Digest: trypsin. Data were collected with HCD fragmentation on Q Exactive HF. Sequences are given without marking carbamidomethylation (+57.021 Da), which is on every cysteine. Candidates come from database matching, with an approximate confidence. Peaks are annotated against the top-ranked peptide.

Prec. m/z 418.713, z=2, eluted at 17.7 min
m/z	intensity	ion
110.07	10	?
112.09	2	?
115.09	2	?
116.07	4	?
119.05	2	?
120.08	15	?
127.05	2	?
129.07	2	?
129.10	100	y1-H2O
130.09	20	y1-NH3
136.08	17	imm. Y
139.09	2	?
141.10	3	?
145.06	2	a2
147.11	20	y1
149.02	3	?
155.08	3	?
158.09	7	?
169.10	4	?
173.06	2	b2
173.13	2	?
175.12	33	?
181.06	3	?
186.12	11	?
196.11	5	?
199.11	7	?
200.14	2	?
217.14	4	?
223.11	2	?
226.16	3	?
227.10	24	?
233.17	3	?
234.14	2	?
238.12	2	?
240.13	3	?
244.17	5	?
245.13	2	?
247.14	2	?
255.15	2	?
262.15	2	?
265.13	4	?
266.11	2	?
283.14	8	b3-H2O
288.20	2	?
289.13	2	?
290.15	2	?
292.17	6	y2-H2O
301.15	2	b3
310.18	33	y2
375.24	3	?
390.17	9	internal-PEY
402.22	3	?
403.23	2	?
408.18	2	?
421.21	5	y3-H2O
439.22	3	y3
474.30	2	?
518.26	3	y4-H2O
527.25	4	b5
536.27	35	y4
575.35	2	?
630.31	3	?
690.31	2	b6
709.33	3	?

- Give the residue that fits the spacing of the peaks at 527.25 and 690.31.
  The two peaks differ by 163.06; this matches tyrosine (Y), residue mass 163.06.

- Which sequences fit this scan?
  DGKPEYK
Confidence: high, 98%

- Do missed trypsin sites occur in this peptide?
  Zero.

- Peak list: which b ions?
  b2, b3, b5 and b6.

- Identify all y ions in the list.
  y1, y2, y3 and y4.

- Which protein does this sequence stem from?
  Mitochondrial 2-oxoglutarate/malate carrier protein (Slc25a11, Q9CR62), residues 254 to 260.